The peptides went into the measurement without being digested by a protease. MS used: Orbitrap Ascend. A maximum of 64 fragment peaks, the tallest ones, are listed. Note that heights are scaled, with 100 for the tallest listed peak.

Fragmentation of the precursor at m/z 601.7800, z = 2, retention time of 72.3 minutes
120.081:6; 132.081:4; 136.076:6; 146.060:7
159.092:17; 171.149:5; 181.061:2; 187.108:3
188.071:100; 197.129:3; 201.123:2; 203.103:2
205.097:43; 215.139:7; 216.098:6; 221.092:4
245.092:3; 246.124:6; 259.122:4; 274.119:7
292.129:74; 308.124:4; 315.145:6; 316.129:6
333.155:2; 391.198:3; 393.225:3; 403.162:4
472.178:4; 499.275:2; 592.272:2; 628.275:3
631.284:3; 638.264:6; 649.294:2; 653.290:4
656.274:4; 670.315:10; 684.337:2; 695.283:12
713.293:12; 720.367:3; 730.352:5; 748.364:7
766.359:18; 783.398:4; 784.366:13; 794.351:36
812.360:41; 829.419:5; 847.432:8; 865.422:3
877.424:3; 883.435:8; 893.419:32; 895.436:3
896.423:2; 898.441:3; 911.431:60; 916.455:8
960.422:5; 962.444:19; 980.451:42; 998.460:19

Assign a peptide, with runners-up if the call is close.
ELM(ox)EHGVVSW (confidence 0.99)

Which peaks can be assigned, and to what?
159.092 [imm W] | 187.108 [internal VS] | 205.097 [y1] | 215.139 [a2] | 274.119 [y2-H2O] | 292.129 [y2] | 391.198 [y3] | 393.225 [internal HGVV] | 592.272 [b5-CH4SO] | 628.275 [a5] | 638.264 [b5-H2O] | 649.294 [b6-CH4SO] | 656.274 [b5] | 695.283 [b6-H2O] | 713.293 [b6] | 748.364 [b7-CH4SO] | 784.366 [a7] | 794.351 [b7-H2O] | 812.360 [b7] | 847.432 [b8-CH4SO] | 883.435 [a8] | 893.419 [b8-H2O] | 896.423 [y8-CH4SO] | 911.431 [b8] | 960.422 [y8] | 980.451 [b9-H2O] | 998.460 [b9]

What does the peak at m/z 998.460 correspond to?
At m/z 998.460: b9, corresponding to the first 9 residues (ELMEHGVVS), charge 1+.

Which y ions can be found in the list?
y1, y2, y3 and y8.

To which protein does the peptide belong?
Engulfment and cell motility protein 3 (ELMO3, Q96BJ8), residues 152 to 161.